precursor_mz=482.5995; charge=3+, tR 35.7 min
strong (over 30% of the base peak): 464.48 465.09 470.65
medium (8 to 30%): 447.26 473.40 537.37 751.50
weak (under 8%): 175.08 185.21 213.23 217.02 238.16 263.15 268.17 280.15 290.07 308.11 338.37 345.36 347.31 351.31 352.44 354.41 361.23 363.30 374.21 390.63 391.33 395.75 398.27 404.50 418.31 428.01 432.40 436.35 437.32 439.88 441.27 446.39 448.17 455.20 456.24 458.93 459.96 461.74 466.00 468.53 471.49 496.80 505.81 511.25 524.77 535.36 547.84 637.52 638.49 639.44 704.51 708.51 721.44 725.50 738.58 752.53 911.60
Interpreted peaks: 537.37: y5, 638.49: y6 +T, 725.50: y7 +S, 911.60: y9 +GE, 456.24: y9++, 535.36: b5, 721.44: b7 +GE, 361.23: b7++, 708.51: y7-NH3, 639.44: y6 13C
Call: QAHVVGESTTPAIK[Label:13C(6)15N(2)] - confident, 99%
Chemical formula: C56[13C]6H104N16[15N]2O21; Mass error: +0.1 ppm; Backbone bonds with an ion: 4 of 13; From protein: Uncharacterized protein (NWMN_0534, A0A0H3KB62); Organism: Staphylococcus aureus; Observed mass: 1444.777 Da

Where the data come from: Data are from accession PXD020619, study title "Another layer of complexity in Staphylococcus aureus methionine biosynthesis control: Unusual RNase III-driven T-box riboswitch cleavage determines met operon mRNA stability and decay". The biological source of the sample is Staphylococcus aureus subsp. aureus str. Newman. The protease here was trypsin. The spectra were recorded with CID fragmentation. Fragments were measured at unit resolution, so match them within 0.5 m/z.